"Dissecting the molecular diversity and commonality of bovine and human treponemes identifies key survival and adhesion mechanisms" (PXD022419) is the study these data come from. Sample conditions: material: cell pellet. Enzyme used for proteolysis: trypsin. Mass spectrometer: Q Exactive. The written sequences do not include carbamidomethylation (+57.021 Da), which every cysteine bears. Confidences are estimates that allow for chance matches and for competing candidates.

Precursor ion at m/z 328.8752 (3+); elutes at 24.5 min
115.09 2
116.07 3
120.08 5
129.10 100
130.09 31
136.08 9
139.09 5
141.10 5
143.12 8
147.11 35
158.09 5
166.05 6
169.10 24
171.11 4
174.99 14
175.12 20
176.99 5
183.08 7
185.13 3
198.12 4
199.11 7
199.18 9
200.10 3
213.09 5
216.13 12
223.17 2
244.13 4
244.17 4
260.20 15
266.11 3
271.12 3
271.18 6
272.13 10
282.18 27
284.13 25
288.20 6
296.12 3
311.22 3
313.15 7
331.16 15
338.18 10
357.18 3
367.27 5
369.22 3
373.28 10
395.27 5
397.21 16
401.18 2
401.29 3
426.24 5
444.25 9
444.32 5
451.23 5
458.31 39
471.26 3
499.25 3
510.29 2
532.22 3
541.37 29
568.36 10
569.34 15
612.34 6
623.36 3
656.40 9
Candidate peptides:
#1 ISKDPALIK (99%)
PTMs: none
Formula: C45H81N11O13
Monoisotopic mass: 983.6015 Da
Error: +2.3 ppm
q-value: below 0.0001
Measured neutral mass: 983.604 Da
Peak annotations: 129.10 [y1-H2O], 147.11 [y1], 130.09 [y1-NH3], 541.37 [y5], 282.18 [internal-PAL], 284.13 [internal-DPA], 397.21 [internal-DPAL], 331.16 [internal-SKD], 260.20 [y2], 373.28 [y3], 656.40 [y6], 444.25 [b4], 313.15 [internal-SKD-H2O], 612.34 [b6], 444.32 [y4], 395.27 [internal-PALI], 426.24 [b4-H2O]